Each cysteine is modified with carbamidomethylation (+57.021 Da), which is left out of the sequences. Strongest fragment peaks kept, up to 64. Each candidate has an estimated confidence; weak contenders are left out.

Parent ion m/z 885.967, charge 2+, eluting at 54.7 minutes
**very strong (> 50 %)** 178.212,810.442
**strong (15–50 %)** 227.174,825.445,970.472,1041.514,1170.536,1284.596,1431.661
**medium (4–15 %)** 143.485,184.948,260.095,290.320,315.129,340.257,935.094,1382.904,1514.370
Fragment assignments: 227.17 b2, 315.13 int(GGEA), 340.26 b3, 810.44 y7, 970.47 y8, 1041.51 y9, 1284.60 y12, 1431.66 y13
Interpretation: LLIFGGEACPPELAQR (fairly high, 90%)
Molecular formula: C79H127N21O23S
Bond coverage: 6 of 15
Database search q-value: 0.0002

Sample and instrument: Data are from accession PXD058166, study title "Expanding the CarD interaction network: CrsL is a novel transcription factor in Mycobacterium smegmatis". The specimen is from Mycolicibacterium smegmatis. Digest: trypsin. The instrument was Orbitrap Fusion Lumos, and the fragmentation method was HCD.